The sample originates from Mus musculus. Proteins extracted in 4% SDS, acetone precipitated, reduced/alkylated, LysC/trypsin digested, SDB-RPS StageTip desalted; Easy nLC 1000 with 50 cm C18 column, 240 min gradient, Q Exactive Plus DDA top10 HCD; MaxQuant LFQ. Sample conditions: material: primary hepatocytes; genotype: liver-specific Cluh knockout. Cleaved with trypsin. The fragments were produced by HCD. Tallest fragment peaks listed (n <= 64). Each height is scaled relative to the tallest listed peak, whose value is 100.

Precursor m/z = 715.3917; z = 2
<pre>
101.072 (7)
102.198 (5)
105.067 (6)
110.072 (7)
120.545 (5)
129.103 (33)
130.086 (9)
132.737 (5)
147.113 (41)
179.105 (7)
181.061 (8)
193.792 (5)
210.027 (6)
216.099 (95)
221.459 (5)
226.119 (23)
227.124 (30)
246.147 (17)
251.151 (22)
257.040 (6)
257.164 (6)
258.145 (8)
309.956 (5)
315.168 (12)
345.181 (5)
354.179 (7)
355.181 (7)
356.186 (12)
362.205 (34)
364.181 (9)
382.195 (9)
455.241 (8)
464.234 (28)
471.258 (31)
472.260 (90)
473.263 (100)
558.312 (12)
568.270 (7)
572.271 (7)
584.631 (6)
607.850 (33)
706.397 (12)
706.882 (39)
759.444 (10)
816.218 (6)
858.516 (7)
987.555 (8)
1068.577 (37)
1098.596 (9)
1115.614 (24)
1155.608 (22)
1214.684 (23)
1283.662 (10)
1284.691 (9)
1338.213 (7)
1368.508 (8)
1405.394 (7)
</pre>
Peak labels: 147.113 y1 +K, 362.205 y3 +SQ, 759.444 y6 +RQL, 858.516 y7 +V, 987.555 y8 +E, 1115.614 y9 +Q, 558.312 y9 2+, 1214.684 y10 +V, 607.850 y10 2+, 216.099 b2 +SQ, 315.168 b3 +V, 572.271 b5 +QE, 1068.577 b9, 1155.608 b10 +S, 1283.662 b11 +Q, 129.103 y1-H2O, 130.086 y1-NH3, 258.145 y2-NH3, 345.181 y3-NH3, 1098.596 y9-NH3, 706.397 p-H2O 2+, 706.882 p-NH3 2+, 101.072 imm Q
Candidate: SQVQEVRQLSQK (99%)
Modifications: none
Intensity explained: 49%
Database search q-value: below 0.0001